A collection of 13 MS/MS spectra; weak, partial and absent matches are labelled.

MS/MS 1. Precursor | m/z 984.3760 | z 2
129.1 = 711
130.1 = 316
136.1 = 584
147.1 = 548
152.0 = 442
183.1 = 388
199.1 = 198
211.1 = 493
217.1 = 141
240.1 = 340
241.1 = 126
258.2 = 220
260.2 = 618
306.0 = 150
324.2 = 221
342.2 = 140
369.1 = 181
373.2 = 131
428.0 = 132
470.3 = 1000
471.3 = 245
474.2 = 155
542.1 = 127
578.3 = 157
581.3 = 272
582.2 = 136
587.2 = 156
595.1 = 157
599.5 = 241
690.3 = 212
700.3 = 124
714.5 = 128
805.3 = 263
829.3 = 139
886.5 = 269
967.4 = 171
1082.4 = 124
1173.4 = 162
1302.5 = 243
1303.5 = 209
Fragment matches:
147.1 → y1
260.2 → y2
373.2 → y3
470.3 → y4
599.5 → y5
714.5 → y6
829.3 → y7
258.2 → b2
474.2 → b4
690.3 → b6
805.3 → b7
129.1 → y1-H2O
581.3 → y5-H2O
240.1 → b2-H2O
471.3 → y4 M+1
582.2 → y5-H2O M+1
Top candidate: KESESEDS(ph)S(ph)DDEPLIK (0.95)
Mods: phosphorylation on S8 and phosphorylation on S9 | Error: +2.1 ppm | Protein's organism: Mus musculus

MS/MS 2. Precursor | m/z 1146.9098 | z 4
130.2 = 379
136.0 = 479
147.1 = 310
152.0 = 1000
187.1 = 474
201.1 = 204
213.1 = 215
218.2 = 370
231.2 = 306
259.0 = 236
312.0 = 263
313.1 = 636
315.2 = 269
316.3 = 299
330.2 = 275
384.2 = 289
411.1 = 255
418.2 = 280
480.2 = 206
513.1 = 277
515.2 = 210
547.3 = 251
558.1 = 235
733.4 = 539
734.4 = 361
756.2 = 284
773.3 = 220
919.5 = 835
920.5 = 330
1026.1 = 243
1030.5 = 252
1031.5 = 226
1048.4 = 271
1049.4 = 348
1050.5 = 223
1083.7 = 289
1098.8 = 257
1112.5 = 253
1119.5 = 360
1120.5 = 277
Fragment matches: none
Top candidate: not identified

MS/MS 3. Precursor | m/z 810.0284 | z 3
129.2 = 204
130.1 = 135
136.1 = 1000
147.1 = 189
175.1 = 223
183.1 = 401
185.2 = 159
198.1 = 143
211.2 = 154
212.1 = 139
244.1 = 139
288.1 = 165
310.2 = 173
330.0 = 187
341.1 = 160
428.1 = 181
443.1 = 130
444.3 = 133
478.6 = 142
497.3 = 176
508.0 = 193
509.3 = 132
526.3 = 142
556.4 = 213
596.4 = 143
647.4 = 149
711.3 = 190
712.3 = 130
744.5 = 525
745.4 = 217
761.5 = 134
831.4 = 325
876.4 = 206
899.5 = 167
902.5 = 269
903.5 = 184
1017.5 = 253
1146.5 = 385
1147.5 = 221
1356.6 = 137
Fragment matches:
175.1 → y1
288.1 → y2
647.4 → y5
744.5 → y6
831.4 → y7
902.5 → y8
1017.5 → y9
1146.5 → y10
1356.6 → y12
198.1 → b2-H3PO4
745.4 → y6 M+1
903.5 → y8 M+1
1147.5 → y10 M+1
Top candidate: S(ph)KTPPSNLS(ph)PIEDASPTEELR (0.30); alternatively S(ph)KT(ph)PPSNLSPIEDASPTEELR (0.30); alternatively SKTPPS(ph)NLS(ph)PIEDASPTEELR (0.15); alternatively S(ph)KTPPS(ph)NLSPIEDASPTEELR (0.10)
Protein's organism: Mus musculus

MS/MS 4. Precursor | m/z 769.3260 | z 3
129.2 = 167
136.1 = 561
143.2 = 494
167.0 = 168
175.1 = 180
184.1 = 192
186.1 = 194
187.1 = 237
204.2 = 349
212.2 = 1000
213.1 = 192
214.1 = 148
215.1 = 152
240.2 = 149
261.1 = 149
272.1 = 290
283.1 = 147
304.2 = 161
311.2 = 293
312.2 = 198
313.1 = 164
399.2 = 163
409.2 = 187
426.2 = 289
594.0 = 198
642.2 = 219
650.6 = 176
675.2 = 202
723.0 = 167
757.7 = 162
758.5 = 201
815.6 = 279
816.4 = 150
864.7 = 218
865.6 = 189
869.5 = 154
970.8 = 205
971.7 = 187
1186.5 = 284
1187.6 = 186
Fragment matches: none
Top candidate: none found

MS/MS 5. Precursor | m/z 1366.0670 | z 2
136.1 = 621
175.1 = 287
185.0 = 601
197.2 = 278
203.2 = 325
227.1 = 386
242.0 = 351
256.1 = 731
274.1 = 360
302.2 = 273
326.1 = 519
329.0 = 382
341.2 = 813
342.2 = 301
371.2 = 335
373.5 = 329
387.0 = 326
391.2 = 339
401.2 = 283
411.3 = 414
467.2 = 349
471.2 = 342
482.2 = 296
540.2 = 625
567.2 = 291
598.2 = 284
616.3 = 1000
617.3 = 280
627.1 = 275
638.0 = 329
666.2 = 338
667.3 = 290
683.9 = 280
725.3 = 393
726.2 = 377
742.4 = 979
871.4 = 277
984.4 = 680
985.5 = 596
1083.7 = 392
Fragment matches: none
Top candidate: no confident match

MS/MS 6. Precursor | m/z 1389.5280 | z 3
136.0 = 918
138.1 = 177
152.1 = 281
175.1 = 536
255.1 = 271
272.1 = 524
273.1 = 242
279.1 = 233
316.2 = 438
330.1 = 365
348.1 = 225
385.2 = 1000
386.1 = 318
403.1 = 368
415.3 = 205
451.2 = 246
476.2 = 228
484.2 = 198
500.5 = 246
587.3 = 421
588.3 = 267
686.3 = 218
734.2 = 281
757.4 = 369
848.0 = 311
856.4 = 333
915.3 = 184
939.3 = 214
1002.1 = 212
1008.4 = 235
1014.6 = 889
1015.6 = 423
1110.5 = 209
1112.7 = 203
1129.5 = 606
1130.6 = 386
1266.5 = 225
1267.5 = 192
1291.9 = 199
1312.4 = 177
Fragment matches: none
Top candidate: no reliable match

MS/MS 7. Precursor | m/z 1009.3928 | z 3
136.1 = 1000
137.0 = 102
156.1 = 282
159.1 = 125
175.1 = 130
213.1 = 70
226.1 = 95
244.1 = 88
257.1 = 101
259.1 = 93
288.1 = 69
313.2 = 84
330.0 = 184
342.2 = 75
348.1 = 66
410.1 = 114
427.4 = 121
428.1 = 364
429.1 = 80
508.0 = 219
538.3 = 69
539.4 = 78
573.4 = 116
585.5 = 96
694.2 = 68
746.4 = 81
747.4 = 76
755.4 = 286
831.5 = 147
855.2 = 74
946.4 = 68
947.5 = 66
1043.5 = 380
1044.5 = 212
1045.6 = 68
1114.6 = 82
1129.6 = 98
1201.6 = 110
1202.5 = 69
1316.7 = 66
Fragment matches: none
Top candidate: no reliable match

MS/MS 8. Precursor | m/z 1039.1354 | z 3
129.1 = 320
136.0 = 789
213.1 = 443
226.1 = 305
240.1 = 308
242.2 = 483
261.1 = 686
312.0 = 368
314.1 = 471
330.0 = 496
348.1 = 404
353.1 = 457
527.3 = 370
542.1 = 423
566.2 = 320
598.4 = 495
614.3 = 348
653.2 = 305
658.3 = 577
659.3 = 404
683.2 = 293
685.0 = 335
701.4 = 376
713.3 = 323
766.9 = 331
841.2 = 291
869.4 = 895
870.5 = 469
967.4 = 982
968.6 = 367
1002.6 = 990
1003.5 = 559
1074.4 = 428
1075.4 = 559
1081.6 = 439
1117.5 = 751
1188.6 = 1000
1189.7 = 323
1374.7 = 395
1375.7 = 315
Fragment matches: none
Top candidate: no confident match

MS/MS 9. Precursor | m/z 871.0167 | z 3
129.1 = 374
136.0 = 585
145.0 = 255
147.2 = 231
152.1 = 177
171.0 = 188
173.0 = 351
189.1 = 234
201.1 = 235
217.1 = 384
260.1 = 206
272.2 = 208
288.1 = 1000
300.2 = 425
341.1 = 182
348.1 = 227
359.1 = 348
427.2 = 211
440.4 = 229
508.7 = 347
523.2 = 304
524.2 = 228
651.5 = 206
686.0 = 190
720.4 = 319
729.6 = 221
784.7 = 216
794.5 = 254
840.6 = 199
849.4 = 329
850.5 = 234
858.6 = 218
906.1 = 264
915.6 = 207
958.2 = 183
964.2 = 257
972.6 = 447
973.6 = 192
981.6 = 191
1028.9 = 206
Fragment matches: none
Top candidate: none found

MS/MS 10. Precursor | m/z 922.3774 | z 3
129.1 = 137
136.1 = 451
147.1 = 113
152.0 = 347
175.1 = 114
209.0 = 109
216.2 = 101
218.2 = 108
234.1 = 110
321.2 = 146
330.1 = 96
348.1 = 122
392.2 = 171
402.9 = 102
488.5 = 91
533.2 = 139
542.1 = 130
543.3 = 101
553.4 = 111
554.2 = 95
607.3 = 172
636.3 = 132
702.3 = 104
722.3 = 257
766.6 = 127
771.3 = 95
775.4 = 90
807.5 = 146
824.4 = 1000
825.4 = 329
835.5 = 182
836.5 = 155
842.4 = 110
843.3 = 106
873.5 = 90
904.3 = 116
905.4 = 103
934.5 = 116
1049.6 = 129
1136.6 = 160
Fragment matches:
147.1 → y1
234.1 → y2
321.2 → y3
392.2 → y4
607.3 → y6
722.3 → y7
835.5 → y8
934.5 → y9
1049.6 → y10
1136.6 → y11
402.9 → b6(2+)
129.1 → y1-H2O
216.2 → y2-H2O
702.3 → b12-H3PO4(2+)
766.6 → b13-H3PO4(2+)
Top candidate: LEHS(ph)KES(ph)QESADQSDVIDSQASSK (0.40); alternatively LEHS(ph)KESQES(ph)ADQSDVIDSQASSK (0.35); alternatively LEHSKES(ph)QES(ph)ADQSDVIDSQASSK (0.20)
Protein's organism: Mus musculus

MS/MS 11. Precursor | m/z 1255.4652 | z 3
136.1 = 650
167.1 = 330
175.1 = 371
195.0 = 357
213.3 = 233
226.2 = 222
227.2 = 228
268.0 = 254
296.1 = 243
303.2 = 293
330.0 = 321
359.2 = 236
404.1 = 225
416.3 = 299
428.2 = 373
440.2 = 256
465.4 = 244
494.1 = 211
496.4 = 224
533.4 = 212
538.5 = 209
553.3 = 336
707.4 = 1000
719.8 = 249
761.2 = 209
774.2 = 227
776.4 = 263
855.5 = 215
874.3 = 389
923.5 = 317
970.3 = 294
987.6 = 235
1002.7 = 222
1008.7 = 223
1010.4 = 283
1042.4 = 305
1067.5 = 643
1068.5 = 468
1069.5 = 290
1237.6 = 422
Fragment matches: none
Top candidate: unknown

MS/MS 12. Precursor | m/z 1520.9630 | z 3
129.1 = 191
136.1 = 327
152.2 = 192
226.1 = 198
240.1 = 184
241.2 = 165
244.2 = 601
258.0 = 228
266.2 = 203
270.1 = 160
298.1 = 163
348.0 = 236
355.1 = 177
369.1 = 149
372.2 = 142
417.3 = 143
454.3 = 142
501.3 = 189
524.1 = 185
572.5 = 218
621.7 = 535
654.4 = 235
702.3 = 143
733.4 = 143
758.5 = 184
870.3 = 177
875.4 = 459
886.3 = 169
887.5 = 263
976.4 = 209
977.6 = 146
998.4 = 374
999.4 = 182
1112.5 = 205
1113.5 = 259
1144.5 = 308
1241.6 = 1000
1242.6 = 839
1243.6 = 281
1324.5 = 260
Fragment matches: none
Top candidate: not identified

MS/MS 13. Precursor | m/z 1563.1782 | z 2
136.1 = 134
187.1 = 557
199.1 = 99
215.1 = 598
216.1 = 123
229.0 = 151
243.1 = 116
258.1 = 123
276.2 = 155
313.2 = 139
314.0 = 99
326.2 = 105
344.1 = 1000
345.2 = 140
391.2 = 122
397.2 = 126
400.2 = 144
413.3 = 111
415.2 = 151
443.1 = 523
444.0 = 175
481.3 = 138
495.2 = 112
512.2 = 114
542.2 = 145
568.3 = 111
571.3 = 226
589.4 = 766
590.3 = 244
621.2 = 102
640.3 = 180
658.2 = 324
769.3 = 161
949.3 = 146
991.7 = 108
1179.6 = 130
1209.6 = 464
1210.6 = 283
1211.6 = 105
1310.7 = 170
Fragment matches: none
Top candidate: unassigned

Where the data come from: Taxonomy: Mus musculus. Analysis was carried out on Orbitrap Fusion Lumos. Fragment m/z values are accurate only to about 0.5.